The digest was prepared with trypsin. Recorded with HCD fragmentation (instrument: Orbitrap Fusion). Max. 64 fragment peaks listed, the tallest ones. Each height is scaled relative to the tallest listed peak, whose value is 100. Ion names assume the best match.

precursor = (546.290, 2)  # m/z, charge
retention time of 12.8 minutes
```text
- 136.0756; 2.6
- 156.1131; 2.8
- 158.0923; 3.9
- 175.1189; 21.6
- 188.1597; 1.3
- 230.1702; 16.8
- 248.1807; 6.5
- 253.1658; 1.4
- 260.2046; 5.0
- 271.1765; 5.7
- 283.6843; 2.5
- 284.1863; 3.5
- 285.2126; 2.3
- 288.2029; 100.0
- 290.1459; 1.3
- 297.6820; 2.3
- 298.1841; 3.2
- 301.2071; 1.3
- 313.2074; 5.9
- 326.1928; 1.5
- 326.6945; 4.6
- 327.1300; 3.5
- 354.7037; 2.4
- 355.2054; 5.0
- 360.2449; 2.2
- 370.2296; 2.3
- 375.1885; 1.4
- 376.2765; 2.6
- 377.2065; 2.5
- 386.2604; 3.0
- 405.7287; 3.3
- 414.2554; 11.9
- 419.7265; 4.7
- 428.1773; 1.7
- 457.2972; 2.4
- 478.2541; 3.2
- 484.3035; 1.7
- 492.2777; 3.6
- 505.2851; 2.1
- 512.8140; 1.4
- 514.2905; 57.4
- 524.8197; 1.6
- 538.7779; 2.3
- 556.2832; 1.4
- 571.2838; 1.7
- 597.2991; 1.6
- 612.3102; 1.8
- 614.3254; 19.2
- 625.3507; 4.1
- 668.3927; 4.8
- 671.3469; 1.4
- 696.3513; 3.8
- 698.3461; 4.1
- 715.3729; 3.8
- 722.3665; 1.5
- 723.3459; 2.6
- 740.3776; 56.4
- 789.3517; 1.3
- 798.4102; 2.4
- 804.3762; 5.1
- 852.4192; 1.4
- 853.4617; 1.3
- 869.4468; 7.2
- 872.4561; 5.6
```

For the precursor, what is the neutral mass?
The expression (m/z − 1.00728) × 2 evaluates to 1090.565 Da.

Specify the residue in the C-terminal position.
Arginine [R].

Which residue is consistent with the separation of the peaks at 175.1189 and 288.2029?
The gap amounts to 113.0840; the matching residue is leucine or isoleucine (L/I) at residue mass 113.0841.

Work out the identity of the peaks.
{"y1 +R": 175.1189, "y2 +I": 288.2029, "y5 +PND": 614.3254, "y6 +T": 715.3729, "b1 +[TMT6plex]-M[Oxidation]": 377.2065, "b2 +T": 478.2541, "b5 +PND": 804.3762, "y1-NH3": 158.0923, "y2-NH3": 271.1765, "y5-NH3": 597.2991, "y6-NH3": 698.3461, "b2-CH4SO": 414.2554, "b4-CH4SO": 625.3507, "b5-CH4SO": 740.3776, "b6-CH4SO": 853.4617, "parent-CH4SO++": 514.2905, "int. PND": 327.1300, "int. TPND": 428.1773, "intact tag": 230.1702}

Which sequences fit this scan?
[TMT6plex]-M[Oxidation]TPNDIR
Conf.: 95%

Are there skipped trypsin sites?
No, none.